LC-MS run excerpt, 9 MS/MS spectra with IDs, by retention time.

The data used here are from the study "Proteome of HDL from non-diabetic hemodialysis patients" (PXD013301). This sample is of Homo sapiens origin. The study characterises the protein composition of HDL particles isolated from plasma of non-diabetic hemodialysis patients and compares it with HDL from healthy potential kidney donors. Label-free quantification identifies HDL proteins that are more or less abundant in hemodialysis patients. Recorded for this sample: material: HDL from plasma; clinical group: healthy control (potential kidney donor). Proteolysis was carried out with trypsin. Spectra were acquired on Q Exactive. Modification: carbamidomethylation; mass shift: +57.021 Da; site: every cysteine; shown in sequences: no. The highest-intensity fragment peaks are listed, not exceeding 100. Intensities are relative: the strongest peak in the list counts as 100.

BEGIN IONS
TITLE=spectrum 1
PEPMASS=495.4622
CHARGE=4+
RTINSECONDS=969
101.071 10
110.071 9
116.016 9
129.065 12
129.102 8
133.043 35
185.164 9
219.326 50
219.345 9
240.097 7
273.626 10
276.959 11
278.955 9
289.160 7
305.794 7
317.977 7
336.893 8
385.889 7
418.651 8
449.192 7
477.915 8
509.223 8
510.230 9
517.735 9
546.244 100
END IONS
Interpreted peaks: 289.16 [y2 +NR], 449.19 [y3 +C], 546.24 [y4 +P], 273.63 [y4++], 509.22 [b8++], 101.07 [imm. Q], 110.07 [imm. H], 133.04 [imm. C(cam)]
Call: TEHKPCTYQQCPCNR (90%)
Precursor mass error: -2.4 ppm
Bonds covered: 4 of 14

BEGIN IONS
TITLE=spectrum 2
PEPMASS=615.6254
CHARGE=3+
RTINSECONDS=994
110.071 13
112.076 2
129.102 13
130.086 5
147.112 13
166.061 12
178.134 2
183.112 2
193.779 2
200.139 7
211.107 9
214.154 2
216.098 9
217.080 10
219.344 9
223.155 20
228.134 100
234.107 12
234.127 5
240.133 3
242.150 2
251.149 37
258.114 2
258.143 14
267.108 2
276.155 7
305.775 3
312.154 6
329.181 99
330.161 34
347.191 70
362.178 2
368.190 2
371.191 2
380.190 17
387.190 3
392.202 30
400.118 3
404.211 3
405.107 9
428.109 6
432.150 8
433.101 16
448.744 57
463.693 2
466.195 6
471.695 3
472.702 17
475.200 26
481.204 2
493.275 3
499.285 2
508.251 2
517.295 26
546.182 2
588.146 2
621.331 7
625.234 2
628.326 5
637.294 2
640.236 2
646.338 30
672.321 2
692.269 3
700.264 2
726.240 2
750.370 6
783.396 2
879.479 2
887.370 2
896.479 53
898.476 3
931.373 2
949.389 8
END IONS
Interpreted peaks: 147.11 [y1 +K], 783.40 [y6], 392.20 [y6++], 896.48 [y7 +I], 448.74 [y7++], 217.08 [b2 +SE], 129.10 [y1-H2O], 130.09 [y1-NH3]
Call: SEDDYEPIITYQFPK (85%)
Precursor mass error: +1.5 ppm
Bonds covered: 4 of 14

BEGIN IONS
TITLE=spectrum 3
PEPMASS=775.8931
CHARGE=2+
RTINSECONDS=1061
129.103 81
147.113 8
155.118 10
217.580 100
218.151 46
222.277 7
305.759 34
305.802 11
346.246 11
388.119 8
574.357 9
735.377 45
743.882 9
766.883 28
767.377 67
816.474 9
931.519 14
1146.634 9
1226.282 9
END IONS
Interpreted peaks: 147.11 [y1 +K], 218.15 [y2 +A], 346.25 [y3 +K], 574.36 [y5 +EV], 816.47 [y7 +LE], 931.52 [y8 +D], 1146.63 [y10 +SK], 129.10 [y1-H2O], 388.12 [b3-NH3], 766.88 [parent-H2O++], 767.38 [parent-NH3++]
Call: QEM[+15.9949]SKDLEEVKAK (99%)
Precursor mass error: +3.8 ppm
Bonds covered: 7 of 12

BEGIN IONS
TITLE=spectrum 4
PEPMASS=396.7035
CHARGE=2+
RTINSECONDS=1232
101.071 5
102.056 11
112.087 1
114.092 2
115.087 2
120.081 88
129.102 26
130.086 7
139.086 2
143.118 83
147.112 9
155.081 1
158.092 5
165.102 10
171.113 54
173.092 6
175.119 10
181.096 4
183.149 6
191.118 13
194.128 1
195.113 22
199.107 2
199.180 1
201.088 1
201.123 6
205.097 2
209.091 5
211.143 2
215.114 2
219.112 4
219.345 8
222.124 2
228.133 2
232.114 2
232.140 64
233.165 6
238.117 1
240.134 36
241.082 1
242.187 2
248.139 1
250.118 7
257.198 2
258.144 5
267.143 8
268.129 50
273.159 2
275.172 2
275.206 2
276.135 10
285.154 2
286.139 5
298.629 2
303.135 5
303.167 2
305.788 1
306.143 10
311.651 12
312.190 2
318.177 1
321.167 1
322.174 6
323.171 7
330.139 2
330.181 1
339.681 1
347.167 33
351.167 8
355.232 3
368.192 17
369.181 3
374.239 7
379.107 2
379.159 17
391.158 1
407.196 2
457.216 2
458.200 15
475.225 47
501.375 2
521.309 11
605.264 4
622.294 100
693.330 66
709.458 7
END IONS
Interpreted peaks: 175.12 [y1 +R], 232.14 [y2 +G], 347.17 [y3 +D], 475.23 [y4 +Q], 238.12 [y4++], 622.29 [y5 +F], 311.65 [y5++], 693.33 [y6 +A], 171.11 [b2 +VA], 318.18 [b3 +F], 158.09 [y1-NH3], 215.11 [y2-NH3], 330.14 [y3-NH3], 457.22 [y4-H2O], 458.20 [y4-NH3], 605.26 [y5-NH3], 303.14 [y5-NH3++], 143.12 [a2], 191.12 [int(AF-CO)], 219.11 [int(AF)], 248.14 [int(FQ-CO)], 276.14 [int(FQ)], 391.16 [int(FQD)], 101.07 [imm. Q], 112.09 [imm. R-NH3], 120.08 [imm. F]
Call: VAFQDGR (99%)
Precursor mass error: -0.2 ppm
Bonds covered: 6 of 6

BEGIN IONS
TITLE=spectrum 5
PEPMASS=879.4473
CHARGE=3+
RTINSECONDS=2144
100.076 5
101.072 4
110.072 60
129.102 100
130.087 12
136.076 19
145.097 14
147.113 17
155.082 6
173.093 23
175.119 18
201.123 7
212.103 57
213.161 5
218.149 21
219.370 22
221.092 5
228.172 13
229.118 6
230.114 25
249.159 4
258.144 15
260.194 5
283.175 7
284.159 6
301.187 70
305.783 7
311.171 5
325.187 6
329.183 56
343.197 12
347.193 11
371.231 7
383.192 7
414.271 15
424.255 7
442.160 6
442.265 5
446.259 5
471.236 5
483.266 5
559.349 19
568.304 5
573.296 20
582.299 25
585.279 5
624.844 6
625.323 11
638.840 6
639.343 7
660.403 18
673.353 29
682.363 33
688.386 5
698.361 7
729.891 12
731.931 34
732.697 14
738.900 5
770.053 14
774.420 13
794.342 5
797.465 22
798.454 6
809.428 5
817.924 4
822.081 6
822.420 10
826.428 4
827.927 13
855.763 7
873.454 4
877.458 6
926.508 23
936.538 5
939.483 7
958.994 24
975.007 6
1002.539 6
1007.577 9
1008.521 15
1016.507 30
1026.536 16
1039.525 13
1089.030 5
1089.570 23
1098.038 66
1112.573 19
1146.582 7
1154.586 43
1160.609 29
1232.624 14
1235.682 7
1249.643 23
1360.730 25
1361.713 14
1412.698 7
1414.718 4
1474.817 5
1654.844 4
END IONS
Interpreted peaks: 175.12 [y1 +R], 559.35 [y5], 660.40 [y6 +T], 797.47 [y7 +H], 926.51 [y8 +E], 1112.57 [y9 +W], 1249.64 [y10 +H], 625.32 [y10++], 1412.70 [y11 +Y], 1654.84 [y13 +NK], 827.93 [y13++], 877.46 [y14++ +V], 958.99 [y15++ +Y], 1016.51 [y16++ +D], 1098.04 [y17++ +Y], 1154.59 [y18++ +L], 1232.62 [y20++ +GV], 822.08 [y20+++], 855.76 [y21+++ +T], 173.09 [b2 +AT], 230.11 [b3 +G], 329.18 [b4 +V], 442.27 [b5 +L], 1089.03 [y17-H2O++], 155.08 [b2-H2O], 212.10 [b3-H2O], 311.17 [b4-H2O], 424.26 [b5-H2O], 145.10 [a2], 301.19 [a4], 414.27 [a5], 873.45 [parent-H2O+++], 213.16 [int(VL)], 258.14 [int(TGV)], 371.23 [int(TGVL)], 442.16 [int(YDY)], 110.07 [imm. H], 136.08 [imm. Y], 822.42 [y20+++ iso1]
Call: ATGVLYDYVNKYHWEHTGLTLR (99%)
Precursor mass error: +0.7 ppm
Bonds covered: 17 of 21
Probable second peptide in the scan: YGLHNIQISHLSIASSQVELVEAK (3+, m/z 879.47): 147.11 [y1], 218.15 [y2], 221.09 [b2], 347.19 [y3], 446.26 [y4], 471.24 [b4], 585.28 [b5], 688.39 [y6], 698.36 [b6], 1026.54 [b9], 1160.61 [y11], 1360.73 [y13]

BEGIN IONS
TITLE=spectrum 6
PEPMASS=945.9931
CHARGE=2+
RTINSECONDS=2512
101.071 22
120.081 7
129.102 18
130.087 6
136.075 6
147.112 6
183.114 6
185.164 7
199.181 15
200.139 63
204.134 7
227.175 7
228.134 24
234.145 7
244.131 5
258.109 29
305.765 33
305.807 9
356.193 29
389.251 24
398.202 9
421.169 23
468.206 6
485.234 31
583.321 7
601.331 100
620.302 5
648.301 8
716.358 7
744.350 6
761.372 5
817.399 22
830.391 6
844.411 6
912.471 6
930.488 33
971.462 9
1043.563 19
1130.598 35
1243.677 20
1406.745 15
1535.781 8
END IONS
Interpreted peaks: 147.11 [y1 +K], 204.13 [y2 +G], 389.25 [y4 +GK], 601.33 [y6 +PD], 716.36 [y7 +D], 817.40 [y8 +T], 930.49 [y9 +L], 1043.56 [y10 +I], 1130.60 [y11 +S], 1243.68 [y12 +L], 1406.75 [y13 +Y], 1535.78 [y14 +E], 228.13 [b2 +NI], 356.19 [b3 +Q], 485.23 [b4 +E], 648.30 [b5 +Y], 761.37 [b6 +L], 129.10 [y1-H2O], 130.09 [y1-NH3], 583.32 [y6-H2O], 912.47 [y9-H2O], 468.21 [b4-NH3], 744.35 [b6-NH3], 830.39 [b7-H2O], 200.14 [a2], 620.30 [a5], 199.18 [int(IL-CO)], 227.18 [int(IL)], 258.11 [int(QE)], 398.20 [int(PDGK)], 421.17 [int(QEY)], 101.07 [imm. Q], 136.08 [imm. Y]
Call: NIQEYLSILTDPDGKGK (99%)
Precursor mass error: -1.0 ppm
Bonds covered: 13 of 16

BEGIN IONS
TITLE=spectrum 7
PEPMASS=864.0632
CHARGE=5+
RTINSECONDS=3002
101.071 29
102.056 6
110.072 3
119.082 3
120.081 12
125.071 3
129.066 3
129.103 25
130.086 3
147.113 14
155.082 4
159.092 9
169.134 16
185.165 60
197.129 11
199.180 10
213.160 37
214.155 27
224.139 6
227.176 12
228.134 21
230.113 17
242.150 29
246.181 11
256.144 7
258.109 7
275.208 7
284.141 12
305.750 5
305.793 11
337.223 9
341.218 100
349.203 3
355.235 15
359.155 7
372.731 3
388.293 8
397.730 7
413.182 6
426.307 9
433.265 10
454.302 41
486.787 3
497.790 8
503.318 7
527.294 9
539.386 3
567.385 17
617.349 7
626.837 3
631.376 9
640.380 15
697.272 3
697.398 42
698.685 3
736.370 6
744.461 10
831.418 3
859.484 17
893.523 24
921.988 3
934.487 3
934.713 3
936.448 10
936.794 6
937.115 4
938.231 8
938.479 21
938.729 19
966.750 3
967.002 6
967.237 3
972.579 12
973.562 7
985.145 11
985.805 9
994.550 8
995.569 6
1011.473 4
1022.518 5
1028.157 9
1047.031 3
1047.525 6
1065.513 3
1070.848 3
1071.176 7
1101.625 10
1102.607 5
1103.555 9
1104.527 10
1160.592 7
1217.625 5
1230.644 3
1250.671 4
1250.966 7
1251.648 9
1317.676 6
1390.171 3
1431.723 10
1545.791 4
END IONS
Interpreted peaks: 147.11 [y1 +K], 275.21 [y2 +K], 388.29 [y3 +L], 503.32 [y4 +D], 631.38 [y5 +Q], 744.46 [y6 +I], 372.73 [y6++], 859.48 [y7 +D], 972.58 [y8 +L], 486.79 [y8++], 1101.63 [y9 +E], 1230.64 [y10 +E], 1317.68 [y11 +S], 1431.72 [y12 +N], 921.99 [y16++], 213.16 [b2 +IV], 341.22 [b3 +Q], 454.30 [b4 +I], 567.39 [b5 +L], 129.10 [y1-H2O], 130.09 [y1-NH3], 185.17 [a2], 426.31 [a4], 355.24 [int(QIL)], 413.18 [int(PWE)], 101.07 [imm. Q], 102.06 [imm. E], 110.07 [imm. H], 120.08 [imm. F], 159.09 [imm. W]
Call: IVQILPWEQNEQVKNFVASHIANILNSEELDIQDLKK (90%)
Precursor mass error: -1.3 ppm
Bonds covered: 17 of 36

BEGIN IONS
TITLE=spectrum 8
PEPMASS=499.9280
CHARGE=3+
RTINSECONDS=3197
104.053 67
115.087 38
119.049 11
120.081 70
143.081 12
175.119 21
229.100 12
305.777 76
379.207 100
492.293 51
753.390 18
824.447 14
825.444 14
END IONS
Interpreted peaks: 175.12 [y1 +R], 379.21 [y3 +GF], 492.29 [y4 +L], 753.39 [y6 +NF], 824.45 [y7 +A], 143.08 [b2 +AA], 115.09 [a2], 104.05 [imm. M], 120.08 [imm. F], 825.44 [y7 iso1]
Call: AAMVGMLANFLGFR (90%)
Precursor mass error: -0.7 ppm
Bonds covered: 6 of 13

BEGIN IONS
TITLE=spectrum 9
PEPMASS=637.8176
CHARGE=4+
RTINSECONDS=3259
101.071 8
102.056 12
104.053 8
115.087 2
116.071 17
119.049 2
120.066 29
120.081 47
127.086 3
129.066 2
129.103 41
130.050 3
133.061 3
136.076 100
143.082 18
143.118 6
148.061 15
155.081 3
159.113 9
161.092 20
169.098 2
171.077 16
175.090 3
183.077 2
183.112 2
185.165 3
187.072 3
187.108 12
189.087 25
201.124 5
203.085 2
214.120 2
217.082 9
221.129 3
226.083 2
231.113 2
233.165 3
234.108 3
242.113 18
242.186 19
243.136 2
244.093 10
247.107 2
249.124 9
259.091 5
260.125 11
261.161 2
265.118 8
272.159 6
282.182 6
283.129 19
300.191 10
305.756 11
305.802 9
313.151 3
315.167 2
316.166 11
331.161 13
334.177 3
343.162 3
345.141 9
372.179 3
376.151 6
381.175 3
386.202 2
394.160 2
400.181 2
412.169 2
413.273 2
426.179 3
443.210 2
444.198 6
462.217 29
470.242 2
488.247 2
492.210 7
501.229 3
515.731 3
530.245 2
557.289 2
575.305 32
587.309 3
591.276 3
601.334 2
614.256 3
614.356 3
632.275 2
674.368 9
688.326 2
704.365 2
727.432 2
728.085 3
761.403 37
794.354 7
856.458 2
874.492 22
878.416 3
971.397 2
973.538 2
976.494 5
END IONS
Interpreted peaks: 148.06 [y1 +E], 462.22 [y4 +KGE], 575.31 [y5 +L], 674.37 [y6 +V], 761.40 [y7 +S], 874.49 [y8 +L], 973.54 [y9 +V], 189.09 [b2 +ST], 260.13 [b3 +A], 331.16 [b4 +A], 971.40 [b10], 130.05 [y1-H2O], 259.09 [y2-H2O], 557.29 [y5-H2O], 171.08 [b2-H2O], 242.11 [b3-H2O], 313.15 [b4-H2O], 444.20 [b5-H2O], 632.28 [b7-H2O], 161.09 [a2], 115.09 [int(AA-CO)], 143.08 [int(AA)], 159.11 [int(SV-CO)], 169.10 [int(SV-H2O)], 175.09 [int(AM-CO)], 183.11 [int(LS-H2O)], 187.07 [int(GE)], 187.11 [int(SV)], 201.12 [int(LS)], 203.09 [int(AM)], 217.08 [int(TD)], 221.13 [int(FT-CO)], 231.11 [int(FT-H2O)], 233.17 [int(IF-CO)], 242.19 [int(LK)], 244.09 [int(DQ)], 247.11 [int(TY-H2O)], 249.12 [int(FT)], 261.16 [int(IF)], 265.12 [int(TY)], 272.16 [int(TGI)], 282.18 [int(VLS-H2O)], 300.19 [int(VLS)], 315.17 [int(KGE)], 343.16 [int(DQV)], 345.14 [int(TDQ)], 413.27 [int(LSVL)], 492.21 [int(FTDQ)], 101.07 [imm. Q], 102.06 [imm. E], 104.05 [imm. M], 120.08 [imm. F], 136.08 [imm. Y]
Call: STAAMSTYTGIFTDQVLSVLKGEE (90%)
Precursor mass error: -0.1 ppm
Bonds covered: 11 of 23